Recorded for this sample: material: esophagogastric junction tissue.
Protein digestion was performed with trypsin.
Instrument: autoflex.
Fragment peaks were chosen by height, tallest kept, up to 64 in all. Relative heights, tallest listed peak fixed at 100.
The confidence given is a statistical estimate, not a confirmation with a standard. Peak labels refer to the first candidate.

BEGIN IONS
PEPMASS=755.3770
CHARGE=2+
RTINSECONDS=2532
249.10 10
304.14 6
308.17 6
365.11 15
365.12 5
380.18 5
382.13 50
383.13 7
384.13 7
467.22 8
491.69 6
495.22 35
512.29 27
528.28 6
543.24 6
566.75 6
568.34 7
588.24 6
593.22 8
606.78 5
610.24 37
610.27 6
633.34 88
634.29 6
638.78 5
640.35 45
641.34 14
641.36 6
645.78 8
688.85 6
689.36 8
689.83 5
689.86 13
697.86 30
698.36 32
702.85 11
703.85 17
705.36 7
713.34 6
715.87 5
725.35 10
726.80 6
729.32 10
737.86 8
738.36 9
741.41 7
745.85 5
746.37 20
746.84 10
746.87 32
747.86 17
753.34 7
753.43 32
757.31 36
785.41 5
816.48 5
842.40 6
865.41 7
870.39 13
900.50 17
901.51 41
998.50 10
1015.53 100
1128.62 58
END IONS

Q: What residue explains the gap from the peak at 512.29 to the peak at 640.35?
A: The observed gap, 128.06, agrees with the residue mass of glutamine (Q), 128.06.

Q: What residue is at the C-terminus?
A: R = arginine.

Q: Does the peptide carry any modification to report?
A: No modification to report.

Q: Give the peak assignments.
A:
512.29: y4
640.35: y5
753.43: y6
900.50: y7
1015.53: y8
1128.62: y9
633.34: y10^2
697.86: y11^2
382.13: b3
495.22: b4
610.24: b5
757.31: b6
870.39: b7
543.24: b9^2
998.50: y8-17
688.85: y11-18^2
467.22: a4
729.32: a6
842.40: a7
746.37: p-18^2
689.36: y11-18^2+i
689.86: y11-18^2+2i
698.36: y11^2+i
746.87: p-18^2+i

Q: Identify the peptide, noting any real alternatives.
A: DEHLDFIQSHLR
Confidence: firm